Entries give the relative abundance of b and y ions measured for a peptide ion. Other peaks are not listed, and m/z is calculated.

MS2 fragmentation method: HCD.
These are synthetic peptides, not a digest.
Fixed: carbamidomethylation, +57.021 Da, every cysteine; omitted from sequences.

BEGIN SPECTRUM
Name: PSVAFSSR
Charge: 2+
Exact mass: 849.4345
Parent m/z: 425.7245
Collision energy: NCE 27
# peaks
175.119	554 "y1"
185.092	4265 "b2"
262.151	231 "y2"
284.160	1542 "b3"
333.682	139 "y6^2"
349.183	1113 "y3"
355.198	921 "b4"
496.251	3620 "y4"
567.289	7768 "y5"
589.298	299 "b6"
666.357	7099 "y6"
753.389	9999 "y7"
END SPECTRUM

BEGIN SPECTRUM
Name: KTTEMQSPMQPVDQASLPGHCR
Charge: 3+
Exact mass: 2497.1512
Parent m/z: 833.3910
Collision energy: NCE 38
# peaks
175.119	1889 "y1"
313.645	1848 "y5^2"
335.150	818 "y2"
472.209	477 "y3"
529.230	1422 "y4"
591.281	713 "b5"
626.283	9999 "y5"
719.339	1207 "b6"
739.367	1265 "y6"
806.371	2790 "b7"
826.399	4309 "y7"
897.436	2873 "y8"
1025.495	2173 "y9"
1034.464	1817 "b9"
1140.521	4094 "y10"
1162.523	2041 "b10"
1162.527	2041 "b21^2"
1239.590	662 "y11"
1336.643	3034 "y12"
END SPECTRUM

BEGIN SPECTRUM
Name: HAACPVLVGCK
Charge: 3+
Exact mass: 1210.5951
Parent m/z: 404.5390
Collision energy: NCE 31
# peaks
147.113	3615 "y1"
209.103	1533 "b2"
220.589	425 "b4^2"
269.116	150 "b5^2"
280.140	1065 "b3"
307.143	3073 "y2"
364.165	4274 "y3"
440.171	9999 "b4"
463.233	3313 "y4"
576.317	3798 "y5"
636.292	926 "b6"
749.376	119 "b7"
END SPECTRUM

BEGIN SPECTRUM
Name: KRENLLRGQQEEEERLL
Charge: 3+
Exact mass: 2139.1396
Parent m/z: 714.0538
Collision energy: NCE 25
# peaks
132.102	746 "y1"
245.186	538 "y2"
285.203	547 "b2"
401.287	1611 "y3"
455.783	2246 "b7^2"
530.330	4653 "y4"
659.372	1703 "y5"
676.873	1726 "b11^2"
741.395	2477 "b12^2"
788.415	1671 "y6"
805.916	9999 "b13^2"
863.958	1005 "y14^2"
870.437	2270 "b14^2"
917.457	1008 "y7"
928.479	3745 "y15^2"
END SPECTRUM

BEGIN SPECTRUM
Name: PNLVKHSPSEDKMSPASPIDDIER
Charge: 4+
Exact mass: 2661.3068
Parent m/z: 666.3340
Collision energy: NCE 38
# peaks
175.119	3562 "y1"
212.103	6044 "b2"
304.162	823 "y2"
325.187	4802 "b3"
388.724	651 "b7^2"
417.246	4243 "y3"
424.255	1240 "b4"
429.222	4492 "y7^2"
472.738	516 "y8^2"
508.256	244 "y9^2"
532.273	4545 "y4"
545.288	302 "b10^2"
552.350	222 "b5"
556.783	388 "y10^2"
602.801	779 "b11^2"
647.299	9999 "y5"
732.369	358 "b13^2"
760.384	4870 "y6"
775.885	714 "b14^2"
776.441	1113 "b7"
824.412	365 "b15^2"
857.436	7665 "y7"
903.446	560 "b17^2"
944.468	3127 "y8"
987.460	347 "y18^2"
1015.505	1257 "y9"
1112.558	1775 "y10"
1199.590	933 "y11"
1204.596	387 "b11"
1330.631	410 "y12"
END SPECTRUM

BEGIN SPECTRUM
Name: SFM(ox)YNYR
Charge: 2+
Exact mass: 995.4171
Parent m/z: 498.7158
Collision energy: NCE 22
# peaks
175.119	359 "y1"
235.108	3205 "b2"
338.182	710 "y2"
381.666	5200 "y5^2"
382.143	1222 "b3"
452.225	1662 "y3"
455.200	2401 "y6^2"
545.206	159 "b4"
615.289	6928 "y4"
659.249	91 "b5"
762.324	9999 "y5"
822.313	55 "b6"
909.392	96 "y6"
END SPECTRUM

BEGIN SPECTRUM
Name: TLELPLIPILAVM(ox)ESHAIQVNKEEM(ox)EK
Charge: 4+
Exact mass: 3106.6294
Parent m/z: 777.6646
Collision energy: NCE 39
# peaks
147.113	782 "y1"
215.139	9999 "b2"
344.182	5756 "b3"
423.191	394 "y3"
457.266	248 "b4"
552.233	569 "y4"
554.318	399 "b5"
681.276	458 "y5"
736.364	221 "y12^2"
809.371	285 "y6"
923.414	718 "y7"
1002.972	351 "y17^2"
1022.482	350 "y8"
1059.514	647 "y18^2"
1150.541	476 "y9"
1164.582	1081 "y20^2"
1263.625	372 "y10"
1334.662	404 "y11"
1687.796	238 "y14"
END SPECTRUM

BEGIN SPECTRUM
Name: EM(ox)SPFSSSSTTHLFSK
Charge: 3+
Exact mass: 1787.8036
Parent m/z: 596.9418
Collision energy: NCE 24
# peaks
147.113	170 "y1"
234.145	380 "y2"
277.085	1046 "b2"
316.182	60 "y5^2"
364.117	387 "b3"
366.706	114 "y6^2"
381.213	391 "y3"
417.229	121 "y7^2"
460.745	319 "y8^2"
494.297	225 "y4"
504.261	751 "y9^2"
547.777	1625 "y10^2"
591.293	3432 "y11^2"
608.238	50 "b5"
631.356	334 "y5"
664.828	1814 "y12^2"
695.271	34 "b6"
713.354	9999 "y13^2"
732.404	252 "y6"
756.870	7778 "y14^2"
782.303	44 "b7"
821.856	32 "b15^2"
830.388	143 "y15^2"
833.452	281 "y7"
920.484	377 "y8"
1007.516	281 "y9"
1094.548	237 "y10"
1181.580	376 "y11"
1328.648	116 "y12"
END SPECTRUM

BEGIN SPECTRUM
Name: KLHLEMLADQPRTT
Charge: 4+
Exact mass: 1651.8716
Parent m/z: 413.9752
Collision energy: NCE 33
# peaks
120.066	1043 "y1"
221.113	136 "y2"
237.637	1378 "y4^2"
242.186	670 "b2"
311.190	895 "b5^2"
376.710	1717 "b6^2"
377.214	1604 "y3"
379.245	458 "b3"
433.252	2344 "b7^2"
468.770	971 "b8^2"
474.267	9999 "y4"
492.329	421 "b4"
526.284	900 "b9^2"
602.326	214 "y5"
621.372	963 "b5"
717.353	168 "y6"
752.412	1794 "b6"
865.496	619 "b7"
936.534	220 "b8"
END SPECTRUM

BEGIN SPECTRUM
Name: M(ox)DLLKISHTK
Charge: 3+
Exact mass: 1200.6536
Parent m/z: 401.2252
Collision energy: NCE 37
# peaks
147.113	4487 "y1"
193.113	1069 "y3^2"
236.629	1014 "y4^2"
248.160	6825 "y2"
263.070	3962 "b2"
293.171	515 "y5^2"
357.219	1095 "y6^2"
376.154	3540 "b3"
385.219	4284 "y3"
413.761	474 "y7^2"
470.303	260 "y8^2"
472.251	9999 "y4"
585.336	7748 "y5"
713.430	2954 "y6"
817.449	278 "b7"
826.515	841 "y7"
END SPECTRUM

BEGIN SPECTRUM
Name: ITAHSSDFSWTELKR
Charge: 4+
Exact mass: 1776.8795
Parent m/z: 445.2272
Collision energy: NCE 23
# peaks
175.119	90 "y1"
208.653	80 "y3^2"
212.121	71 "b4^2"
215.139	317 "b2"
255.637	39 "b5^2"
273.174	31 "y4^2"
299.153	12 "b6^2"
303.214	74 "y2"
307.171	33 "y7^3"
323.698	218 "y5^2"
356.194	39 "y8^3"
356.667	101 "b7^2"
416.298	163 "y3"
416.737	290 "y6^2"
423.235	53 "b4"
423.547	8 "y10^3"
430.201	21 "b8^2"
452.558	60 "y11^3"
460.253	512 "y7^2"
473.717	30 "b9^2"
498.244	1573 "y12^3"
521.923	2413 "y13^3"
533.788	455 "y8^2"
535.263	40 "b14^3"
545.341	322 "y4"
555.606	9999 "y14^3"
591.301	266 "y9^2"
617.280	12 "b11^2"
634.817	229 "y10^2"
646.388	452 "y5"
678.333	717 "y11^2"
712.326	105 "b7"
746.863	183 "y12^2"
832.468	83 "y6"
859.394	31 "b8"
919.500	36 "y7"
946.427	20 "b9"
END SPECTRUM